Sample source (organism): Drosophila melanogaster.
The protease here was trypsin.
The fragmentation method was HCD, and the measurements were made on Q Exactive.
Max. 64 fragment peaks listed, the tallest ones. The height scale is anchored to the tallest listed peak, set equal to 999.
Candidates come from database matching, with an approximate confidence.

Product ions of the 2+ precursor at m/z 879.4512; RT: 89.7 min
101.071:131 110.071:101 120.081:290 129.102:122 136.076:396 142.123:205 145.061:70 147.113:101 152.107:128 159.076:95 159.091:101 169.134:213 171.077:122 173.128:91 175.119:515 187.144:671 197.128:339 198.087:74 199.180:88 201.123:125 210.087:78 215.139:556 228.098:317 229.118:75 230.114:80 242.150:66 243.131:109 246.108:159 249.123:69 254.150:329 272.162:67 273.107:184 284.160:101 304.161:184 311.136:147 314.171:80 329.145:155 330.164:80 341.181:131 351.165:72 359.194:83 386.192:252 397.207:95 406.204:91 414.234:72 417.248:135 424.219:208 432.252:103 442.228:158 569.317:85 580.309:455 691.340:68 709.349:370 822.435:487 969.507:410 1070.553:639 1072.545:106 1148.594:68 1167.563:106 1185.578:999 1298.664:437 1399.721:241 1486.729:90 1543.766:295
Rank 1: LTGSTLDTFLEYIER
Confidence: almost certain
Could also be: n/a
PTMs: none | Molecular formula: C79H124N18O27 | Calculated mass: 1756.8883 Da | Share of listed intensity explained: 72% | Backbone bonds with an ion: 13 of 14 | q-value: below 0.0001
Ion assignments: imm. F 120.081, imm. Y 136.076, internal GS 145.061, internal TG 159.076, y(1) 175.119, a(2) 187.144, b(2)-H2O 197.128, internal LD-CO 201.123, b(2) 215.139, internal TGS-H2O 228.098, internal LD 229.118, internal TGS 246.108, internal TF 249.123, b(3)-H2O 254.150, b(3) 272.162, y(2) 304.161, internal TLD 330.164, b(4)-H2O 341.181, b(4) 359.194, y(3) 417.248, b(5)-H2O 442.228, y(4) 580.309, y(5)-H2O 691.340, y(5) 709.349, y(6) 822.435, y(7) 969.507, y(8) 1070.553, y(9)-H2O 1167.563, y(9) 1185.578, y(10) 1298.664, y(11) 1399.721, y(12) 1486.729, y(13) 1543.766